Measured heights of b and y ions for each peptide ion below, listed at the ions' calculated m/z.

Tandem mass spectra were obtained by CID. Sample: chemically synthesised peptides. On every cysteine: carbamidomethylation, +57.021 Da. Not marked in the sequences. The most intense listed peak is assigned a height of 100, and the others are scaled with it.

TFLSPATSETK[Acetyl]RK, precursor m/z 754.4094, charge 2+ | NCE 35
249.12 | 13 b2; 303.21 | 3 y2; 362.21 | 9 b3; 395.72 | 2 y6^2+; 446.25 | 3 y7^2+;
449.24 | 13 b4; 473.32 | 3 y3; 481.77 | 1 y8^2+; 530.29 | 78 y9^2+; 546.29 | 1 b5;
574.37 | 89 y4; 603.31 | 2 b11^2+; 617.33 | 4 b6; 630.35 | 35 y11^2+; 681.36 | 7 b12^2+;
703.41 | 12 y5; 703.89 | 6 y12^2+; 718.38 | 6 b7; 790.44 | 17 y6; 805.41 | 1 b8;
891.49 | 17 y7; 934.45 | 4 b9; 962.53 | 7 y8; 1059.58 | 100 y9; 1146.61 | 31 y10;
1205.60 | 2 b11; 1259.70 | 8 y11; 1361.71 | 3 b12

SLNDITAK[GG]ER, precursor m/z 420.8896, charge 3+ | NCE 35
175.12 | 2 y1; 201.12 | 21 b2; 273.65 | 4 y3^2+; 304.16 | 10 y2; 309.17 | 13 y4^2+;
315.17 | 2 b3; 359.70 | 23 y5^2+; 430.19 | 5 b4; 473.75 | 15 y7^2+; 479.25 | 1 b8^2+;
530.77 | 100 y8^2+; 543.28 | 5 b5; 546.30 | 12 y3; 587.31 | 5 y9^2+; 617.34 | 15 y4;
644.33 | 2 b6; 718.38 | 20 y5; 831.47 | 4 y6

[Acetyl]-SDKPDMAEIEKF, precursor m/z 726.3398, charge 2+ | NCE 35
245.08 | 1 b2; 294.18 | 12 y2; 368.70 | 1 y6^2+; 373.17 | 4 b3; 394.17 | 1 b7^2+;
423.22 | 13 y3; 458.69 | 2 b8^2+; 470.22 | 2 b4; 515.23 | 3 b9^2+; 536.31 | 14 y4;
540.26 | 5 y9^2+; 579.75 | 21 b10^2+; 585.25 | 18 b5; 604.30 | 31 y10^2+; 643.80 | 8 b11^2+;
661.82 | 21 y11^2+; 665.35 | 6 y5; 716.29 | 13 b6; 736.39 | 3 y6; 787.33 | 10 b7;
867.43 | 23 y7; 916.37 | 25 b8; 982.46 | 5 y8; 1029.46 | 26 b9; 1079.51 | 100 y9;
1158.50 | 41 b10; 1286.59 | 7 b11; 1322.63 | 1 y11

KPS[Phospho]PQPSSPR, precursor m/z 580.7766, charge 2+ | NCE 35
226.15 | 49 b2; 272.17 | 5 y2; 336.18 | 1 y6^2+; 359.20 | 3 y3; 384.70 | 4 y7^2+;
393.15 | 4 b3; 446.24 | 1 y4; 468.20 | 6 y8^2+; 490.21 | 3 b4; 493.72 | 2 b9^2+;
516.73 | 18 y9^2+; 543.29 | 50 y5; 618.26 | 20 b5; 671.35 | 4 y6; 715.32 | 1 b6;
768.40 | 100 y7; 889.38 | 3 b8; 935.40 | 46 y8; 986.43 | 1 b9; 1032.45 | 2 y9

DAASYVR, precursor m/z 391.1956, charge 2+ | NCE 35
175.12 | 5 y1; 187.07 | 51 b2; 258.11 | 34 b3; 274.19 | 9 y2; 298.16 | 15 y5^2+;
333.68 | 3 y6^2+; 345.14 | 15 b4; 437.25 | 27 y3; 508.20 | 3 b5; 524.28 | 74 y4;
595.32 | 100 y5; 607.27 | 4 b6

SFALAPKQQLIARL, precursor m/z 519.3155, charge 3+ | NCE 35
235.11 | 12 b2; 288.20 | 2 y2; 306.14 | 13 b3; 357.24 | 1 y6^2+; 359.24 | 6 y3;
419.23 | 8 b4; 421.27 | 1 y7^2+; 422.24 | 1 b8^2+; 472.32 | 23 y4; 485.31 | 2 y8^2+;
486.27 | 8 b9^2+; 490.27 | 29 b5; 533.84 | 75 y9^2+; 542.81 | 19 b10^2+; 569.36 | 34 y10^2+;
585.41 | 5 y5; 599.35 | 7 b11^2+; 625.90 | 43 y11^2+; 634.87 | 1 b12^2+; 661.42 | 100 y12^2+;
712.92 | 7 b13^2+; 713.47 | 29 y6